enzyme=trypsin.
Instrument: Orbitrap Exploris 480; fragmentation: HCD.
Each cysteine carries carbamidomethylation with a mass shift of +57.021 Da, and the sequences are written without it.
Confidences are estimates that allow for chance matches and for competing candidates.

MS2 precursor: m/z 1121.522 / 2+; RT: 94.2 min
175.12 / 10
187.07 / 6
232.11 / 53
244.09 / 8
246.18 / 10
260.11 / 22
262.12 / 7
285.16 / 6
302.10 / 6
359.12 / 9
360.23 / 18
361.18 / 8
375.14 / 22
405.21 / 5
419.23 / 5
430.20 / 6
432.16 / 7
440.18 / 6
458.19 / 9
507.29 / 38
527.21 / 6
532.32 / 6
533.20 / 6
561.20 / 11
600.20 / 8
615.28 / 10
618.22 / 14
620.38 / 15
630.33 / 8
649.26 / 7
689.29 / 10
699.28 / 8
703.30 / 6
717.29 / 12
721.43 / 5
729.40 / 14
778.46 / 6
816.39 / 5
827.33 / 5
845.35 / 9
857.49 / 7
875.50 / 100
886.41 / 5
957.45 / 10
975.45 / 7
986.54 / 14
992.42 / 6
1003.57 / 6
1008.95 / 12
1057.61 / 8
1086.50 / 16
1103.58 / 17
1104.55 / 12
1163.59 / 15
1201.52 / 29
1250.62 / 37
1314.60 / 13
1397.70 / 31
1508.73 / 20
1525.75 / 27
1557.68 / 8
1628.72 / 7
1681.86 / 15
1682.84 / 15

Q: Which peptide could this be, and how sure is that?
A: CVN[+0.9840]GEGVQFSCQPGTIFNVK (firm)

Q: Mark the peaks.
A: GE internal 187.07 | a(2) 232.11 | GEG internal 244.09 | y(2) 246.18 | b(2) 260.11 | FN internal 262.12 | GVQ internal 285.16 | N[+0.9840]GE internal 302.10 | N[+0.9840]GEG internal 359.12 | y(3) 360.23 | b(3) 375.14 | GTIF internal 419.23 | b(4) 432.16 | y(4) 507.29 | b(5) 561.20 | b(6)-H2O 600.20 | b(6) 618.22 | y(5) 620.38 | PGTIFN internal 630.33 | a(7) 689.29 | b(7)-H2O 699.28 | b(7) 717.29 | y(6) 721.43 | y(7) 778.46 | b(8)-H2O 827.33 | b(8) 845.35 | y(8)-H2O 857.49 | y(8) 875.50 | y(9)-NH3 986.54 | b(9) 992.42 | y(9) 1003.57 | y(10) 1163.59 | y(11) 1250.62 | y(12) 1397.70 | y(13)-NH3 1508.73 | y(13) 1525.75